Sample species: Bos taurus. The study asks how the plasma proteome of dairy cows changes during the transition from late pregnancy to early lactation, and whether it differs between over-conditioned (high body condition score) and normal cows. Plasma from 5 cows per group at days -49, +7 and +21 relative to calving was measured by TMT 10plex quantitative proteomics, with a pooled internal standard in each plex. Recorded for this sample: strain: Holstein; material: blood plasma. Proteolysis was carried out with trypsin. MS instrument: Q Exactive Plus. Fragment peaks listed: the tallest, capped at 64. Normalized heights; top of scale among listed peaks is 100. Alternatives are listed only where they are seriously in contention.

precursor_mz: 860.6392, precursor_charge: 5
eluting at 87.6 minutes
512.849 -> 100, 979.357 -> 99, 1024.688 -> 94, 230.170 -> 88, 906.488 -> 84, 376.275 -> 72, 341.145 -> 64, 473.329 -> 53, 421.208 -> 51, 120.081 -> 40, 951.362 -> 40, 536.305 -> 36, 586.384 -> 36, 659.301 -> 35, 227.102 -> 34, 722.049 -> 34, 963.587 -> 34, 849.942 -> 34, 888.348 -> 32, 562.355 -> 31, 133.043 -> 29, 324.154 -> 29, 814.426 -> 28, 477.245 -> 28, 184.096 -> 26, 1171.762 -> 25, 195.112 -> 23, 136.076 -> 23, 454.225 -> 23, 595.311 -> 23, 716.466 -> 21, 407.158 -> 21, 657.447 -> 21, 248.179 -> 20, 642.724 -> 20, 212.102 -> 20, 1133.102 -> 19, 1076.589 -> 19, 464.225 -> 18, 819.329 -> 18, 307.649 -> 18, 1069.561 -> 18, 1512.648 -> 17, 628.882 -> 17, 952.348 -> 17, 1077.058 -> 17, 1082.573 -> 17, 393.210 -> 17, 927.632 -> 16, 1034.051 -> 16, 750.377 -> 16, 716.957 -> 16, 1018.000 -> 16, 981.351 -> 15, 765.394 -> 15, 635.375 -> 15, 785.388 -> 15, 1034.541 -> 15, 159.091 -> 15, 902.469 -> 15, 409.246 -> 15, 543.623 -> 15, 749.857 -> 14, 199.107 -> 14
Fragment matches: y1 376.275, y2 536.305, y3 635.375, y15++ 1018.000, b3++ 307.649, b6++ 464.225, b10++ 814.426, b11++ 849.942, b12++ 906.488, b16++ 1133.102, b25+++ 1069.561, int PEN 341.145, int PPLT 409.246, int PPLTAD 595.311, Imm-F 120.081, Imm-C(cam) 133.043, tag ion 230.170
Peptide: [TMT6plex]-SHC[Carbamidomethyl]IAEVEK[TMT6plex]DAIPENLPPLTADFAEDK[Succinyl]DVC[Carbamidomethyl]K[TMT6plex] (confidence 0.25)
Neutral mass: 4298.160 Da